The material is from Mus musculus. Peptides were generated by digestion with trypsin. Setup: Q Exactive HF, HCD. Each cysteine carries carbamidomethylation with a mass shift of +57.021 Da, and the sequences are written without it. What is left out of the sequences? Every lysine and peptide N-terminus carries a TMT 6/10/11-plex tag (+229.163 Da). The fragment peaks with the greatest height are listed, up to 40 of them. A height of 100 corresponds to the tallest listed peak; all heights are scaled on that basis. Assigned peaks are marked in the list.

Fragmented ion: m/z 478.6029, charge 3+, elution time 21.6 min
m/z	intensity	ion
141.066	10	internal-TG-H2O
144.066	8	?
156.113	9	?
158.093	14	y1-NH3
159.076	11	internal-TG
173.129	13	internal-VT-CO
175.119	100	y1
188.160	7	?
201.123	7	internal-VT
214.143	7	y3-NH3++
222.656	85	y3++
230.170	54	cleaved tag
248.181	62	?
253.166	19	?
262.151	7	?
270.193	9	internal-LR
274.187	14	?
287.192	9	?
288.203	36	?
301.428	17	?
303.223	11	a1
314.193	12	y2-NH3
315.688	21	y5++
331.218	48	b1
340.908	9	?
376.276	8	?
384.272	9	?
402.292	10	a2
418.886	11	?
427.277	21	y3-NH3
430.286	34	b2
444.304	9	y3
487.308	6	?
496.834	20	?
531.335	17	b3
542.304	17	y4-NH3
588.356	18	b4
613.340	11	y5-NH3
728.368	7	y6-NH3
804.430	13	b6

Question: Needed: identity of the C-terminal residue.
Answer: That is arginine (R).

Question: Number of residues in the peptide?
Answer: 11 residues in total.

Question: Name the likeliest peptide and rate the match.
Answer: TVTGTDADLRR (prob. 99%)

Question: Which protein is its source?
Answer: Transcription initiation factor TFIID subunit 1 (Taf1, Q80UV9), residues 1008 to 1018.

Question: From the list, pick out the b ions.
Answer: b1, b2, b3, b4 and b6.

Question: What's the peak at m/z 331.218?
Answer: Peak m/z 331.218 -> b1: the first residue (T), charge 1+.

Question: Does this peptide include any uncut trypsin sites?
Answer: No cut occurred after R10, so the count is 1.